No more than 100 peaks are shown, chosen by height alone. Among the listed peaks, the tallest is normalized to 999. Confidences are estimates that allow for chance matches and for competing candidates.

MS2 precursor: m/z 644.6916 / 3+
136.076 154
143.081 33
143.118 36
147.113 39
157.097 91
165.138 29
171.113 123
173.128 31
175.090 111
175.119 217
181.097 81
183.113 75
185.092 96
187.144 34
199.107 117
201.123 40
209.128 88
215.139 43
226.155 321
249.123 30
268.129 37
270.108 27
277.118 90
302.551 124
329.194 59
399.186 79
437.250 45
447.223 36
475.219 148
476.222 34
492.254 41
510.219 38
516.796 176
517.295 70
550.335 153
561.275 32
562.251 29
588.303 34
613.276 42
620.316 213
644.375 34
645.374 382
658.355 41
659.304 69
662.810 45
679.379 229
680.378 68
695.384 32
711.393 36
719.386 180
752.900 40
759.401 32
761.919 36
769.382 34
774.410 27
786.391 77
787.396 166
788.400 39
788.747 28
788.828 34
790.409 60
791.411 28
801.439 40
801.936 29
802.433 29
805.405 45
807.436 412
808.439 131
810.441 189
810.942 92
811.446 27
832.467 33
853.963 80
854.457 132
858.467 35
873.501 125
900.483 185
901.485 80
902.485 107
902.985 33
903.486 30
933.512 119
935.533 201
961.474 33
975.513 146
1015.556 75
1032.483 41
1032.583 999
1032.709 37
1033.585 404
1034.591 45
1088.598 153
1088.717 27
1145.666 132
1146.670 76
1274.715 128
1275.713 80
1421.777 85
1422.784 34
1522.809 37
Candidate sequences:
1. KPSPTFELPKQELYVR	confident
Formula: C90H142N22O25 | Calculated monoisotopic mass: 1931.0516 Da | Precursor error: +0.7 ppm | Matched intensity: 70% | Bonds covered: 14 of 15
Peak labels: 175.119 (y1 +R) | 437.250 (y3 +YV) | 550.335 (y4 +L) | 679.379 (y5 +E) | 807.436 (y6 +Q) | 935.533 (y7 +K) | 1032.583 (y8 +P) | 516.796 (y8^2) | 1145.666 (y9 +L) | 1274.715 (y10 +E) | 1421.777 (y11 +F) | 711.393 (y11^2) | 761.919 (y12^2 +T) | 810.441 (y13^2 +P) | 853.963 (y14^2 +S) | 902.485 (y15^2 +P) | 226.155 (b2 +KP) | 157.097 (b3^2 +S) | 658.355 (b6 +PTF) | 787.396 (b7 +E) | 900.483 (b8 +L) | 790.409 (y6-17) | 1015.556 (y8-17) | 801.439 (y13-18^2) | 209.128 (b2-17) | 769.382 (b7-18) | 759.401 (a7) | 171.113 (internal PT-28) | 181.097 (internal PT-18) | 185.092 (internal PS) | 199.107 (internal PT) | 249.123 (internal TF) | 277.118 (internal FE) | 475.219 (internal PTFE) | 588.303 (internal PTFEL) | 659.304 (internal PSPTFE) | 136.076 (Y immonium) | 476.222 (internal PTFE+i) | 517.295 (y8^2+i) | 680.378 (y5+i) | 788.400 (b7+i) | 791.411 (y6-17+i) | 801.936 (y13-18^2+i) | 802.433 (y13-18^2+2i) | 808.439 (y6+i) | 810.942 (y13^2+i) | 811.446 (y13^2+2i) | 854.457 (y14^2+i) | 901.485 (b8+i) | 902.985 (y15^2+i) | 903.486 (y15^2+2i) | 1033.585 (y8+i) | 1034.591 (y8+2i) | 1146.670 (y9+i) | 1275.713 (y10+i) | 1422.784 (y11+i)

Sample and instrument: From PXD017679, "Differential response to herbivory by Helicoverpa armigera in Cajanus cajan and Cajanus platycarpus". The sample was obtained from Cajanus cajan. Sample details: material: leaf. Protease for the digest: trypsin. Instrument for these spectra: Q Exactive HF.